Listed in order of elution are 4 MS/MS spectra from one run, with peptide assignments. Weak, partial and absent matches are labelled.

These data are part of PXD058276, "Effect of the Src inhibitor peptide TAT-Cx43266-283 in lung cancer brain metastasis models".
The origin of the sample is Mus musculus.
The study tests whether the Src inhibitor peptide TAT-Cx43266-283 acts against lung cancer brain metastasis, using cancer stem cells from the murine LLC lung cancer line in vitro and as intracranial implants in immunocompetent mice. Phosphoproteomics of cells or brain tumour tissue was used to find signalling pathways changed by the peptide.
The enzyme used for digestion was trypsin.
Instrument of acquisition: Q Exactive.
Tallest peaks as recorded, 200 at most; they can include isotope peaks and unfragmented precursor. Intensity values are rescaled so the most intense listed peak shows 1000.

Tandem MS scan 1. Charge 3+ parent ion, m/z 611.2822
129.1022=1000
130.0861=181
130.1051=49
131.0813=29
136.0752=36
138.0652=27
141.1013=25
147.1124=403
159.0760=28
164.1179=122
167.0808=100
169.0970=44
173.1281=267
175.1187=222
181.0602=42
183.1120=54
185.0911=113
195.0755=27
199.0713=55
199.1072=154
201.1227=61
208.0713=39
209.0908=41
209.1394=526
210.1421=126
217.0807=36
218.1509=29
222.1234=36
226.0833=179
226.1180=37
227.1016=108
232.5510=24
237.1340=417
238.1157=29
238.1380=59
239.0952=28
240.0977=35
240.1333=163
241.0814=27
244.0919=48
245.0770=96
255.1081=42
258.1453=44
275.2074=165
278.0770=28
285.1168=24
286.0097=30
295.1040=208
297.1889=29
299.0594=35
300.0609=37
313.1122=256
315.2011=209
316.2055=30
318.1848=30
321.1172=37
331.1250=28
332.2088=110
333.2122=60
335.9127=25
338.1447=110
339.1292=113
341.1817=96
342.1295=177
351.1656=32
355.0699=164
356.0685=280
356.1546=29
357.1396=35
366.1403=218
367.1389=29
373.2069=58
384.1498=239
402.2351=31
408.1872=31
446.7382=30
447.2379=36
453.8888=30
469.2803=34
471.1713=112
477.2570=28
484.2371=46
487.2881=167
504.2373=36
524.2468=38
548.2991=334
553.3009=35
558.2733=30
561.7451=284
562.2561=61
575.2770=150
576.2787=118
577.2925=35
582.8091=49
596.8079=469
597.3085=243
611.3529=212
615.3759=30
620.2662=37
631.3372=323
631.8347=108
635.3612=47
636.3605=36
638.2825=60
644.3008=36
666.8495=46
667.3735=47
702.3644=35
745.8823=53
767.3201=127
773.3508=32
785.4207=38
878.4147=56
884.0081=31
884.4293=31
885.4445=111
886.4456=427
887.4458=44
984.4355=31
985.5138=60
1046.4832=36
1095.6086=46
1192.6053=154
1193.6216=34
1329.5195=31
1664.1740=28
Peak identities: 129.10 y1-H2O; 130.09 y1-NH3; 130.11 y1-H2O isotope; 147.11 y1; 201.12 y2-NH3; 218.15 y2; 226.08 b2-H2O; 240.13 int. AAP; 244.09 b2; 313.11 b3-H2O; 315.20 y3; 316.21 y3 isotope; 331.13 b3; 384.15 b4-H2O; 402.24 y4; 548.30 y11++; 582.81 y12-H3PO4++; 631.34 y13-H3PO4++; 631.83 y13-H3PO4++ isotope; 666.85 y14-H3PO4++; 702.36 y15-H3PO4++; 745.88 y16-H3PO4++; 785.42 y8; 1046.48 b11-H3PO4; 1095.61 y11
Interpretation: ENSAAPS(ph)PGRPQSASPAK (confidence 0.99)
Modified residues: phosphorylation on S7; Chemical formula: C72H119N24O30P; Observed mass: 1830.825 Da; Residues whose order the peaks leave open: E1-N2, A4-S7, P8-R10, P11-A14

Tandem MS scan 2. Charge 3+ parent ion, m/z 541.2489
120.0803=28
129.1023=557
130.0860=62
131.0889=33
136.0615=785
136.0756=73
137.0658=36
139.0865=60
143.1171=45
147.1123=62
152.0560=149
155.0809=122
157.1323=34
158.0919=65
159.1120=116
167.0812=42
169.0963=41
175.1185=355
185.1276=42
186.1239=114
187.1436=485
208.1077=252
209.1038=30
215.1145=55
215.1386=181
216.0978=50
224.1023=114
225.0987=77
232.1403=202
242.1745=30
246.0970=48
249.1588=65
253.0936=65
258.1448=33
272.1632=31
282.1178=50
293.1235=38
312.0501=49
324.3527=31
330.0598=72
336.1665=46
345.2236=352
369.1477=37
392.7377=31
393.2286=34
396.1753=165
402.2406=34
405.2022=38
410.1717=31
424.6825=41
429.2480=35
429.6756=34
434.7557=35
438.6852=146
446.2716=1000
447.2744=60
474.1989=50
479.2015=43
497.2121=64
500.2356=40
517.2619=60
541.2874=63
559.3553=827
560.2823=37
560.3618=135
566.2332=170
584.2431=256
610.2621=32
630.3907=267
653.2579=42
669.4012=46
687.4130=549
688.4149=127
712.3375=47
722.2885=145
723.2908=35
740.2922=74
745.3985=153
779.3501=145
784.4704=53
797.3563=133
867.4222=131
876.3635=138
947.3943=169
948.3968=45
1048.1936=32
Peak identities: 155.08 int. PG; 157.13 int. AL-CO; 158.09 y1-NH3; 175.12 y1; 185.13 int. AL; 187.14 int. LT-CO; 215.11 y2-NH3; 215.14 int. LT; 216.10 int. SQ; 225.10 int. SH; 232.14 y2; 282.12 b3; 345.22 y3; 369.15 b4; 392.74 y8++; 429.25 y4-NH3; 446.27 y4; 447.27 y4 isotope; 479.20 b5-H2O; 497.21 b5; 559.36 y5; 560.36 y5 isotope; 566.23 b6-H2O; 584.24 b6; 630.39 y6; 653.26 b7-H2O; 669.40 y7-H2O; 687.41 y7; 688.41 y7 isotope; 740.29 b8-H3PO4; 784.47 y8
Interpretation: GSHSQSSS(ph)PGALTLGR (confidence 0.70); alternatively GSHSQSS(ph)SPGALTLGR (confidence 0.25)
The doubt is over which residue is modified.
Observed mass: 1620.725 Da

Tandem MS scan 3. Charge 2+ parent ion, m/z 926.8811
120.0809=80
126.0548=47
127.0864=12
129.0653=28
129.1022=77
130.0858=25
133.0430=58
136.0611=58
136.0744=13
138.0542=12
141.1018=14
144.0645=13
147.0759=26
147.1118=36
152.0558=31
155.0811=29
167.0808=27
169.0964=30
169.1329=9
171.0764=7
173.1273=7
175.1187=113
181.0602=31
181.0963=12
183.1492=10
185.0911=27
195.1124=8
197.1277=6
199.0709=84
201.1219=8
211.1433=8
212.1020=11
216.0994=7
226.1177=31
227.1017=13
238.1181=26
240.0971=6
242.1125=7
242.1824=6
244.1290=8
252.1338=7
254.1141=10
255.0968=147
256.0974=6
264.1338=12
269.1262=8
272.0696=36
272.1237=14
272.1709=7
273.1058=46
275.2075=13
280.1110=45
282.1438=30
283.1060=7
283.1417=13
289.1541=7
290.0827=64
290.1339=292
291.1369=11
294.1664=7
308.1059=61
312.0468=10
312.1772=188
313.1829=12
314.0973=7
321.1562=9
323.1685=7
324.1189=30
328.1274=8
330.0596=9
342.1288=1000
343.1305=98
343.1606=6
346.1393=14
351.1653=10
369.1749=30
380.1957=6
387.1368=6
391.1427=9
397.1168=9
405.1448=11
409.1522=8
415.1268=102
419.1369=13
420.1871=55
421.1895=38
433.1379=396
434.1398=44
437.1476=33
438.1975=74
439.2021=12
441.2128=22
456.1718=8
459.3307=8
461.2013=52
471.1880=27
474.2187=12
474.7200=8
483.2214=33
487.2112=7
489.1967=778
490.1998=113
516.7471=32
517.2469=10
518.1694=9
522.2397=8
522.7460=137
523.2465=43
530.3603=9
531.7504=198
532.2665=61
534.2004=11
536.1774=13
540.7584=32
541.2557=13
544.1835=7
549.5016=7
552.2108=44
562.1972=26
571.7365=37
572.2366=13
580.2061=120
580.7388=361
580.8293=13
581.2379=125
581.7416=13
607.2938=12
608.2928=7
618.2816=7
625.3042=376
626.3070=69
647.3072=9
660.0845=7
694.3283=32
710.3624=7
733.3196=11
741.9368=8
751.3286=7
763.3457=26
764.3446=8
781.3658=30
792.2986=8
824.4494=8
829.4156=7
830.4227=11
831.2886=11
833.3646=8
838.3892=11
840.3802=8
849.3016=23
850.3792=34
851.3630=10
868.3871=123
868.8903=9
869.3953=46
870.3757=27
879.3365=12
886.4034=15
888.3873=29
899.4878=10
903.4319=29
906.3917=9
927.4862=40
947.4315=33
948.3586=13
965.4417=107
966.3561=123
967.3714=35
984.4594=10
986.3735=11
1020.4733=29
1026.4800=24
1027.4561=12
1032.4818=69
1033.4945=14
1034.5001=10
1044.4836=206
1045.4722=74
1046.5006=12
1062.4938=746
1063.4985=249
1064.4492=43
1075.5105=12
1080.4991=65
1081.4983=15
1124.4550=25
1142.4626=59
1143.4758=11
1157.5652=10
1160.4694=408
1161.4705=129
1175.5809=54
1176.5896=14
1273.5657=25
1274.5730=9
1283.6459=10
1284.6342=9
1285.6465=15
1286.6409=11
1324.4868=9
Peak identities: 120.08 imm(F); 133.04 imm(C(cam)); 144.06 b1; 167.08 int. PS-H2O; 175.12 y1; 183.15 int. LP-CO; 185.09 int. PS; 195.11 int. PP; 211.14 int. LP; 254.11 int. PSS-H2O; 255.10 b2-H2O; 256.10 b2-H2O isotope; 264.13 int. PPS-H2O; 272.12 int. PSS; 273.11 b2; 280.11 int. C(cam)F-CO; 282.14 int. PPS; 294.17 y2-H2O; 308.11 int. C(cam)F; 312.18 y2; 313.18 y2 isotope; 369.17 int. PPSS; 405.14 a3; 415.13 b3-H2O; 419.14 int. EC(cam)F-H2O; 421.19 int. C(cam)FL; 433.14 b3; 434.14 b3 isotope; 437.15 int. EC(cam)F; 483.22 y9-H3PO4++; 531.75 y10-H3PO4++; 536.18 int. PPSSS(ph); 552.21 a4; 562.20 b4-H2O; 571.74 y10-H2O++; 572.24 y10-H2O++ isotope; 580.21 b4; 580.74 y10++; 581.24 y10++ isotope; 581.74 y10++ 2nd isotope; 607.29 y5-H2O; 608.29 y5-H2O isotope; 625.30 y5; 626.31 y5 isotope; 694.33 y6-H3PO4; 792.30 y6; 868.39 y8-H3PO4; 869.40 y8-H3PO4 isotope; 879.34 y7; 948.36 y8-H2O; 965.44 y9-H3PO4; 1062.49 y10-H3PO4; 1063.50 y10-H3PO4 isotope; 1142.46 y10-H2O; 1143.48 y10-H2O isotope; 1160.47 y10; 1161.47 y10 isotope; 1175.58 y11-H3PO4; 1176.59 y11-H3PO4 isotope; 1273.57 y11; 1274.57 y11 isotope
Interpretation: (ac)-TEC(cam)FLPPSSS(ph)PSEHR (confidence 0.95)
Modified residues: acetylation on the N-terminus, carbamidomethylation on C3 and phosphorylation on S10; Chemical formula: C75H114N21O30PS; Observed mass: 1851.748 Da; Residues whose order the peaks leave open: P6-S8, P11-E13

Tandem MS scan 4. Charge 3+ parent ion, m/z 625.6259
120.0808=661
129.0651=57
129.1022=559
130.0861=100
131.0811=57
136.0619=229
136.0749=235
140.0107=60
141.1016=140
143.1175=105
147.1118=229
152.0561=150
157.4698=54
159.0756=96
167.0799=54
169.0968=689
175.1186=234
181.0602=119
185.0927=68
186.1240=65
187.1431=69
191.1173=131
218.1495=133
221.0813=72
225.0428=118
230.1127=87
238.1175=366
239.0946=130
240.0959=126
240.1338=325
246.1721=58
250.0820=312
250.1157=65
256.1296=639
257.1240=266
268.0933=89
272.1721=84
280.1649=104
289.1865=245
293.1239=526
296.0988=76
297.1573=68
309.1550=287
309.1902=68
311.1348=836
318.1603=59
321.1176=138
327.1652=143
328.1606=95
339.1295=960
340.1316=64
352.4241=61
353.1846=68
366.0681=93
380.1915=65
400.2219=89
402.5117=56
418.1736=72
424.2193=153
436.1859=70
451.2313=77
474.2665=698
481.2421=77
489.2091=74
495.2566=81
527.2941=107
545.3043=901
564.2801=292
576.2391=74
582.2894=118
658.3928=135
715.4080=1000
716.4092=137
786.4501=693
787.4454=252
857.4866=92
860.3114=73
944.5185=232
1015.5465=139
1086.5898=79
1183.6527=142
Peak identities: 129.10 y1-H2O; 130.09 y1-NH3; 147.11 y1; 181.06 b2-H3PO4; 218.15 y2; 230.11 int. AAS; 238.12 int. SAP-H2O; 240.13 int. APA; 256.13 int. SAP; 257.12 int. AGQ; 268.09 b3-H3PO4; 289.19 y3; 327.17 int. SAPA; 328.16 int. AGQA; 339.13 b4-H3PO4; 340.13 b4-H3PO4 isotope; 353.18 int. PASP; 366.07 b3; 400.22 y4-NH3; 424.22 int. PASPA; 436.19 b5-H3PO4; 474.27 y5; 495.26 int. PASPAA; 545.30 y6; 658.39 y7; 715.41 y8; 716.41 y8 isotope; 786.45 y9; 857.49 y10; 860.31 b9; 944.52 y11; 1015.55 y12; 1086.59 y13; 1183.65 y14
Interpretation: (pyro)-QS(ph)SAPASPAASAAGLAGQAAK (confidence 0.55); alternatively (pyro)-QSS(ph)APASPAASAAGLAGQAAK (confidence 0.30); alternatively (pyro)-QSSAPAS(ph)PAASAAGLAGQAAK (confidence 0.10)
The doubt is over which residue is modified.
Observed mass: 1873.856 Da